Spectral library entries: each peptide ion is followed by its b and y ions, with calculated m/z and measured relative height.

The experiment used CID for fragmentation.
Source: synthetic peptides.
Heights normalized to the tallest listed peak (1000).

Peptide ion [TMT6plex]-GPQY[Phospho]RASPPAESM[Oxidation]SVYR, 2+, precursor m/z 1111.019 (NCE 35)
338.182 ... 20 [y2]
437.251 ... 30 [y3]
512.303 ... 20 [b3]
524.283 ... 60 [y4]
671.318 ... 20 [y5]
755.333 ... 20 [b4]
758.350 ... 220 [y6]
849.381 ... 10 [b13 2+]
887.393 ... 70 [y7]
911.434 ... 90 [b5]
919.401 ... 30 [y15 2+]
942.432 ... 30 [b15 2+]
958.430 ... 40 [y8]
967.927 ... 70 [y16 2+]
982.471 ... 110 [b6]
1023.963 ... 90 [b16 2+]
1055.483 ... 150 [y9]
1069.503 ... 1000 [b7]
1152.535 ... 720 [y10]
1166.556 ... 40 [b8]
1239.567 ... 70 [y11]
1310.604 ... 60 [y12]
1334.646 ... 90 [b10]
1463.688 ... 340 [b11]
1466.706 ... 10 [y13]
1550.720 ... 10 [b12]
1697.756 ... 20 [b13]
1709.735 ... 20 [y14]
1883.856 ... 20 [b15]
1934.847 ... 20 [y16]

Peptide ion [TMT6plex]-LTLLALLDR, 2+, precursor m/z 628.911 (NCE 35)
290.146 ... 40 [y2]
343.254 ... 300 [b1]
403.230 ... 50 [y3]
444.302 ... 230 [b2]
516.314 ... 90 [y4]
557.386 ... 330 [b3]
587.351 ... 180 [y5]
670.470 ... 480 [b4]
700.435 ... 230 [y6]
741.507 ... 870 [b5]
813.519 ... 270 [y7]
854.591 ... 690 [b6]
914.567 ... 790 [y8]
967.675 ... 240 [b7]
1082.702 ... 1000 [b8]

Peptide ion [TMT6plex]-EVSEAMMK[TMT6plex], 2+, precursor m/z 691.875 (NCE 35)
359.213 ... 800 [b1]
376.276 ... 410 [y1]
458.281 ... 420 [b2]
507.316 ... 430 [y2]
545.313 ... 240 [b3]
638.357 ... 370 [y3]
674.356 ... 550 [b4]
709.394 ... 730 [y4]
745.393 ... 510 [b5]
838.436 ... 290 [y5]
876.433 ... 490 [b6]
925.468 ... 1000 [y6]
1007.474 ... 350 [b7]
1024.537 ... 820 [y7]

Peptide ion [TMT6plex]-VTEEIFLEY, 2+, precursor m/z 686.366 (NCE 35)
311.124 ... 222 [y2]
424.208 ... 167 [y3]
571.276 ... 222 [y4]
801.456 ... 1000 [b5]
948.524 ... 1000 [b6]
1061.608 ... 889 [b7]
1190.651 ... 167 [b8]

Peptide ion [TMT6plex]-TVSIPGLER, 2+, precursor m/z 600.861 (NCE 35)
175.119 ... 160 [y1]
286.164 ... 10 [y5 2+]
304.162 ... 30 [y2]
331.218 ... 340 [b1]
386.222 ... 40 [y7 2+]
430.286 ... 290 [b2]
474.267 ... 40 [y4]
517.318 ... 630 [b3]
571.320 ... 590 [y5]
630.402 ... 1000 [b4]
684.404 ... 140 [y6]
727.455 ... 20 [b5]
771.436 ... 570 [y7]
784.477 ... 240 [b6]
870.504 ... 580 [y8]
897.561 ... 270 [b7]
1026.603 ... 520 [b8]

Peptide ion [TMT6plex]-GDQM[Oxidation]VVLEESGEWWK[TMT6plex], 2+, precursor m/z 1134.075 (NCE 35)
376.276 ... 333 [y1]
402.219 ... 667 [b2]
530.277 ... 167 [b3]
562.355 ... 667 [y2]
748.434 ... 833 [y3]
776.381 ... 333 [b5]
875.449 ... 333 [b6]
934.498 ... 500 [y5]
988.534 ... 500 [b7]
1021.530 ... 833 [y6]
1117.576 ... 500 [b8]
1150.573 ... 500 [y7]
1246.619 ... 500 [b9]
1279.616 ... 500 [y8]
1392.700 ... 1000 [y9]
1491.768 ... 500 [y10]
1519.715 ... 500 [b12]
1590.837 ... 167 [y11]
1865.931 ... 167 [y13]

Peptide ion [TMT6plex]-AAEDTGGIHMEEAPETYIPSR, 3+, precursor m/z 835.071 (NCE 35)
301.207 ... 20 [b1]
359.204 ... 130 [y3]
372.244 ... 10 [b2]
472.288 ... 40 [y4]
481.751 ... 10 [y8 2+]
501.287 ... 30 [b3]
541.277 ... 560 [b9 2+]
606.798 ... 210 [b10 2+]
616.314 ... 260 [b4]
635.351 ... 70 [y5]
671.319 ... 390 [b11 2+]
711.832 ... 20 [y12 2+]
717.362 ... 20 [b5]
735.840 ... 450 [b12 2+]
736.399 ... 450 [y6]
771.359 ... 1000 [b13 2+]
774.383 ... 40 [b6]
780.362 ... 220 [y13 2+]
819.885 ... 40 [b14 2+]
865.441 ... 30 [y7]
884.406 ... 90 [b15 2+]
893.925 ... 10 [y16 2+]
934.930 ... 60 [b16 2+]
944.489 ... 710 [b8]
962.494 ... 800 [y8]
1001.962 ... 20 [y18 2+]
1016.462 ... 130 [b17 2+]
1033.531 ... 280 [y9]
1066.484 ... 10 [y19 2+]
1073.004 ... 300 [b18 2+]
1081.548 ... 50 [b9]
1162.574 ... 180 [y10]
1165.046 ... 40 [b20 2+]
1212.588 ... 10 [b10]
1291.616 ... 210 [y11]
1341.631 ... 10 [b11]
1422.657 ... 180 [y12]
1470.673 ... 10 [b12]
1541.710 ... 40 [b13]
1559.716 ... 10 [y13]